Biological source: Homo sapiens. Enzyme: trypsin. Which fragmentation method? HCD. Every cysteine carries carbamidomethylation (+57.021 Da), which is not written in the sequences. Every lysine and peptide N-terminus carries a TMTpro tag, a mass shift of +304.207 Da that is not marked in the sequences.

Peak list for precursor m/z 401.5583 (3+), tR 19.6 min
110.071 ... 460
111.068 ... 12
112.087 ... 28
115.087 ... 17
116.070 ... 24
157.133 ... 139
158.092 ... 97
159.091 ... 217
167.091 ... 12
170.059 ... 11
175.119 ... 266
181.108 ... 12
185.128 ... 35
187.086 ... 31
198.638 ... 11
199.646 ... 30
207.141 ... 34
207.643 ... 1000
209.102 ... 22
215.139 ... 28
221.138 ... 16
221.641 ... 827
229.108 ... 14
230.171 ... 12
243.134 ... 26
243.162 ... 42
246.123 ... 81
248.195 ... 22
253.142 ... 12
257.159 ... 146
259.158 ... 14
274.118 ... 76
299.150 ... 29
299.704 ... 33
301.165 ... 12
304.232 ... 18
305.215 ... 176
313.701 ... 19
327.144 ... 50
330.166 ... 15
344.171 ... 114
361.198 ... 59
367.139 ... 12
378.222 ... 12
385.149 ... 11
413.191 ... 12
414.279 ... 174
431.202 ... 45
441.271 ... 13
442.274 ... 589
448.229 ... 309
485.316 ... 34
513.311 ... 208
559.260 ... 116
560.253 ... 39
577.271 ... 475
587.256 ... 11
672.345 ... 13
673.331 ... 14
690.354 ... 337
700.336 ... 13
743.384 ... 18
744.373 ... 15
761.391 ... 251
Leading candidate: HALESWR, probability 99%
Modified residues: only the fixed ones; Intensity explained: 78%; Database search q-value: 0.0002; Organism: Homo sapiens; Precursor neutral mass: 1201.653 Da
Labelled peaks: 175.119 (y1), 361.198 (y2), 448.229 (y3), 577.271 (y4), 690.354 (y5), 761.391 (y6), 442.274 (b1), 221.641 (b1(2+)), 513.311 (b2), 257.159 (b2(2+)), 313.701 (b3(2+)), 378.222 (b4(2+)), 158.092 (y1-NH3), 344.171 (y2-NH3), 431.202 (y3-NH3), 559.260 (y4-H2O), 560.253 (y4-NH3), 672.345 (y5-H2O), 673.331 (y5-NH3), 743.384 (y6-H2O), 744.373 (y6-NH3), 414.279 (a1), 485.316 (a2), 157.133 (internal AL-CO), 185.128 (internal AL), 215.139 (internal LE-CO), 243.134 (internal LE), 246.123 (internal SW-CO), 274.118 (internal SW), 330.166 (internal LES), 110.071 (immonium H), 112.087 (immonium R-NH3), 159.091 (immonium W), 305.215 (tag ion)